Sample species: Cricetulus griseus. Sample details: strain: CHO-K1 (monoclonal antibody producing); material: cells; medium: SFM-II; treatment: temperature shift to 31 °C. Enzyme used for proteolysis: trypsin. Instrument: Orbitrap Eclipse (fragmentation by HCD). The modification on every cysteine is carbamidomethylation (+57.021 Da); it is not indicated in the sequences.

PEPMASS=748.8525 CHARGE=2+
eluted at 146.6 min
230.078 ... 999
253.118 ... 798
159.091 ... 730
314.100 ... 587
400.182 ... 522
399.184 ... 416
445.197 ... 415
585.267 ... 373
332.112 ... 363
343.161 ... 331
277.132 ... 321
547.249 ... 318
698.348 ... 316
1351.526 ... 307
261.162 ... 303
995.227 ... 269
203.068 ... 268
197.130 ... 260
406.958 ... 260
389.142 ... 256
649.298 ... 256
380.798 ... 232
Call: DNLGFPVSDWLFS
How sure: fairly confident, 90%
Modified residues: none | Chemical formula: C71H97N15O21 | Calculated mass: 1495.6983 Da | Explained intensity: 69% | Protein: CAAX prenyl protease (Zmpste24, G3HCM4) | Protein positions: 441-453 | Precursor neutral mass: 1495.690 Da | Termini: one end was not made by the enzyme
What each peak is: b2 = 230.078, y2 = 253.118, imm W = 159.091, b4 = 400.182, int(PVSD) = 399.184, int(PVSDW) = 585.267, b3 = 343.161, b5 = 547.249, int(PVSDWL) = 698.348, int(LF) = 261.162, int(SD) = 203.068, int(PV) = 197.130, int(SDW) = 389.142, y5-H2O = 649.298